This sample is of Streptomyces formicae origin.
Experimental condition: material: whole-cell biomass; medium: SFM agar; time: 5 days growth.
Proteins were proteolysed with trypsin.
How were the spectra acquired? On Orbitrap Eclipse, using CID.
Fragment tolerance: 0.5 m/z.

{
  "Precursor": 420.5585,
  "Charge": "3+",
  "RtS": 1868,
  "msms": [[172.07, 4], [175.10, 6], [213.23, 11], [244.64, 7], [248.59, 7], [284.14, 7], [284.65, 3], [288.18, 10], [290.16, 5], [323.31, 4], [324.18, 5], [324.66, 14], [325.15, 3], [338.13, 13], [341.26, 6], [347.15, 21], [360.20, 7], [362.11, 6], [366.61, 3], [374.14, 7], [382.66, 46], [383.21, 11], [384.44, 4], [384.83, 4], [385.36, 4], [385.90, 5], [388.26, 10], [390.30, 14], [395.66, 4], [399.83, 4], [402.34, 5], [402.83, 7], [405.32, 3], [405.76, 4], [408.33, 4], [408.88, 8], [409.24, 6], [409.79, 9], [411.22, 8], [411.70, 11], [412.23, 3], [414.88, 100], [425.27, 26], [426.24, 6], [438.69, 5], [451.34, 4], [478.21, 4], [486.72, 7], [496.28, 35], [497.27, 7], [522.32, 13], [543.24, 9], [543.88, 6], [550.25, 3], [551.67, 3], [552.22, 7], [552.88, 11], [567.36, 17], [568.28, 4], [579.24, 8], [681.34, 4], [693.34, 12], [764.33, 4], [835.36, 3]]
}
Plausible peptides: {"(tmtpro)-GC(cam)GNAAHLR": "high, 99%"}
Mods: a TMTpro tag on the N-terminus and carbamidomethylation on C2; Intensity explained: 60%; Backbone bonds with an ion: 7 of 8; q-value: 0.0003; From protein: Zinc finger CGNR domain-containing protein (KY5_4257, A0A291QCV0); Protein positions: 184-192; Taxon: Streptomyces formicae; Neutral mass: 1258.654 Da; Residues the ladder does not order: G1-C2
Peak assignments: 175.10 y1+; 288.18 y2+; 425.27 y3+; 213.23 y3++; 496.28 y4+; 567.36 y5+; 284.14 y5++; 681.34 y6+; 341.26 y6++; 522.32 b2+; 579.24 b3+; 693.34 b4+; 347.15 b4++; 764.33 b5+; 382.66 b5++; 835.36 b6+; 486.72 b7++; 543.24 b8++; 338.13 b4-H2O++; 414.88 prec-H2O+++; 426.24 y3+ isotope; 497.27 y4+ isotope; 568.28 y5+ isotope